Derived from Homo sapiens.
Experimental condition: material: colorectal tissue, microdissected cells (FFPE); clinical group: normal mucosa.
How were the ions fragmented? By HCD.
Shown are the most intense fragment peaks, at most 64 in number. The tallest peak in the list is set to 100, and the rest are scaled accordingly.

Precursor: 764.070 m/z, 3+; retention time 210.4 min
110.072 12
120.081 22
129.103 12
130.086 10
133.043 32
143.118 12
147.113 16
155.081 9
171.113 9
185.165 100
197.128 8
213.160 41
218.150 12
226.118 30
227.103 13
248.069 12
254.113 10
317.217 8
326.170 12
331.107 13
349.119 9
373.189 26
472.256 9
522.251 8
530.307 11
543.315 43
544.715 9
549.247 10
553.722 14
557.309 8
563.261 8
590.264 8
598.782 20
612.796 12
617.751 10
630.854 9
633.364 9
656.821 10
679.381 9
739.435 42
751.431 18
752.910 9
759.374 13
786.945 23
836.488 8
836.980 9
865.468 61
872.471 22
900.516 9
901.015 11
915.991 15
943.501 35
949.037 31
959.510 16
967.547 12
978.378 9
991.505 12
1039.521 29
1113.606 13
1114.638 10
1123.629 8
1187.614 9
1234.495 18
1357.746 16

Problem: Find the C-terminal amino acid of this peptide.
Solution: The residue is lysine (K).

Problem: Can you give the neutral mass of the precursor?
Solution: (m/z − 1.00728) × 3 = 2289.188 Da.

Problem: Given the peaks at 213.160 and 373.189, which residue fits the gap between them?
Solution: The observed gap, 160.029, agrees with the residue mass of cysteine (C) with carbamidomethylation, 160.031.

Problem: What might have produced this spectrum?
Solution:
* LVC(+57.02)STPQFPHGVIDPVPEVAK (confidence 99%)

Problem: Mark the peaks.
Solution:
immonium H: 110.072
immonium F: 120.081
y1-H2O: 129.103
y1-NH3: 130.086
immonium C(cam): 133.043
int. VA-CO: 143.118
y1: 147.113
int. VA: 171.113
a2: 185.165
int. PV: 197.128
b2: 213.160
y2: 218.150
int. PQ: 226.118
int. PE: 227.103
int. C(+57.02)S: 248.069
y3: 317.217
int. IDP: 326.170
int. C(+57.02)ST-H2O: 331.107
int. C(+57.02)ST: 349.119
b3: 373.189
y5: 543.315
b11++: 612.796
y12++: 630.854
y13++: 679.381
y7: 739.435
y14++: 752.910
y16++: 865.468
y17++: 915.991
y18++: 959.510
y9: 967.547
y19++: 1039.521
y11: 1123.629
y13: 1357.746

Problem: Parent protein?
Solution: Sphingosine-1-phosphate lyase 1 (SGPL1, O95470), residues 283 to 303.

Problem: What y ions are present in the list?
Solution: y1, y2, y3, y5, y7, y9, y11, y12, y13, y14, y16, y17, y18 and y19.